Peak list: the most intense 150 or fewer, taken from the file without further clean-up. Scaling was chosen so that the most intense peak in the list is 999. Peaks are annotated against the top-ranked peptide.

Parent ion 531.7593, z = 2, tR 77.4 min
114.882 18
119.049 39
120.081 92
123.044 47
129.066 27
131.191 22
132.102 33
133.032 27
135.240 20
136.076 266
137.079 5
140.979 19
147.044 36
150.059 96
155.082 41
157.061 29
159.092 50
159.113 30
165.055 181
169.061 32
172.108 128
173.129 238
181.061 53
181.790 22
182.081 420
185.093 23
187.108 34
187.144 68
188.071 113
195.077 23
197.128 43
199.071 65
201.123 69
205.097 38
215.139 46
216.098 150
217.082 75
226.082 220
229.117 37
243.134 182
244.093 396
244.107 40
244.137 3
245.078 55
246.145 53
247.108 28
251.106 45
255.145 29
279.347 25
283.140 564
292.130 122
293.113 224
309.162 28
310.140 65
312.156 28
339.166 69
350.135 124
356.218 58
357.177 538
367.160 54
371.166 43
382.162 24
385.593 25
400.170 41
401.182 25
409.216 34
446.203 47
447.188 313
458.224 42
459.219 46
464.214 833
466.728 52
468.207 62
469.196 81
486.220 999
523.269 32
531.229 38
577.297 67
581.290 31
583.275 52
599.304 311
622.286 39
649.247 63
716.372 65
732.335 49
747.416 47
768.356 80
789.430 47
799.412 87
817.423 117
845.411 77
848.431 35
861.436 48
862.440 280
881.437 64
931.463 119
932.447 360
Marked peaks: 136.076 imm(Y), 137.079 imm(Y) 13C, 155.082 int PG, 182.081 y(1), 215.139 int EL-CO, 216.098 a(2), 226.082 b(2)-H2O, 243.134 int EL, 244.093 b(2), 244.137 int EL 13C, 283.140 int PGQ, 292.130 y(2)-H2O, 293.113 y(2)-NH3, 310.140 y(2), 339.166 b(3)-H2O, 350.135 y(3)-NH3, 356.218 int LEI, 357.177 b(3), 367.160 y(3), 446.203 y(4)-H2O, 447.188 y(4)-NH3, 458.224 a(4), 464.214 y(4), 468.207 b(4)-H2O, 469.196 b(4)-NH3, 486.220 b(4), 577.297 y(5), 581.290 b(5)-H2O, 599.304 b(5), 881.437 b(8)
Call: NELEIPGQY
Est. probability: 0.99
Modifications: none; Elemental formula: C47H71N11O17; Precursor error: +1.0 ppm; Explained intensity: 61%; Residues whose order the peaks leave open: N1-E2

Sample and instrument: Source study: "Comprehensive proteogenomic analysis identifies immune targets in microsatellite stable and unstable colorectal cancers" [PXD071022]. The analysed material came from Homo sapiens. Sample details: material: primary tumor tissue (large intestine); clinical group: colorectal adenocarcinoma; extract: HLA class I peptides (W6/32 immunoprecipitation). Proteolytic digestion was not part of the sample preparation. Note that the instrument was Orbitrap Ascend.